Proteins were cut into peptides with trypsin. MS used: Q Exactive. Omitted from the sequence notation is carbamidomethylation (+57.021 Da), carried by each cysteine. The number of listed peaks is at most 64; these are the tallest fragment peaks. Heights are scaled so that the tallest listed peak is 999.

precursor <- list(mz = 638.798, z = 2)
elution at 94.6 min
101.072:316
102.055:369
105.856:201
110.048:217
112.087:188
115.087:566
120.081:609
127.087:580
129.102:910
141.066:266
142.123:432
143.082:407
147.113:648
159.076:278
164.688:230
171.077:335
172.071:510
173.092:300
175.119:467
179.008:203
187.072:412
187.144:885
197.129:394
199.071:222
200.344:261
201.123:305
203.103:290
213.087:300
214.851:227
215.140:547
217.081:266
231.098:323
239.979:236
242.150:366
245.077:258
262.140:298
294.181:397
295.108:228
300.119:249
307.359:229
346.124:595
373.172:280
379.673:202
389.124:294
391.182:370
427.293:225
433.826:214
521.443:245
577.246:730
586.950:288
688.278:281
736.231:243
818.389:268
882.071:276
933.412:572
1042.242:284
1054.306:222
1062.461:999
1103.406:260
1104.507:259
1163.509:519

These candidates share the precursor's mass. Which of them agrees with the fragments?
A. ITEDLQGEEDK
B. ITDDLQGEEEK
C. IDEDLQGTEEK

Option A.

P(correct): 99%
Peak annotations: 101.072 is immonium Q | 102.055 is immonium E | 129.102 is y1-H2O | 147.113 is y1 | 187.144 is a2 | 197.129 is b2-H2O | 215.140 is b2 | 262.140 is y2 | 346.124 is int TED | 373.172 is y3-H2O | 391.182 is y3 | 577.246 is y5 | 688.278 is y6-NH3 | 818.389 is y7 | 933.412 is y8 | 1062.461 is y9 | 1163.509 is y10